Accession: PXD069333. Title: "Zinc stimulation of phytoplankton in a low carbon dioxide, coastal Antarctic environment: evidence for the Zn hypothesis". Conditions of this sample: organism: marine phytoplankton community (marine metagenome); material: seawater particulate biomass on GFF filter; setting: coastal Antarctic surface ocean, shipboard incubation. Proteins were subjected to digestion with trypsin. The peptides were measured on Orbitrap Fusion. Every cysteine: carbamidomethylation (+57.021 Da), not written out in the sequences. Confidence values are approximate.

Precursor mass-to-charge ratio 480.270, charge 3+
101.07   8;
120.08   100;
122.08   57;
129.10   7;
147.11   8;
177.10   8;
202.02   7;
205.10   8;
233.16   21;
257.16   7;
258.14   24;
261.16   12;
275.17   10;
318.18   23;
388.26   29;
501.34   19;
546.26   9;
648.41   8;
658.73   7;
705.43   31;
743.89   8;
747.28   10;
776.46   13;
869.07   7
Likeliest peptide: FLDTSVAGFLLQK - 99%
Mods: none; Formula: C68H107N15O19; Bond coverage: 8 of 12; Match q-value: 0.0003; Neutral mass: 1437.788 Da; Residues the ladder does not order: F1-L2, D3-V6
Fragment assignments: 101.07 = Imm-Q | 120.08 = Imm-F | 129.10 = y1-H2O | 147.11 = y1 | 177.10 = int(GF-CO) | 205.10 = int(GF) | 233.16 = a2 | 257.16 = y2-H2O | 258.14 = y2-NH3 | 261.16 = b2 | 275.17 = y2 | 318.18 = int(GFL) | 388.26 = y3 | 501.34 = y4 | 546.26 = b5-H2O | 648.41 = y5 | 705.43 = y6 | 776.46 = y7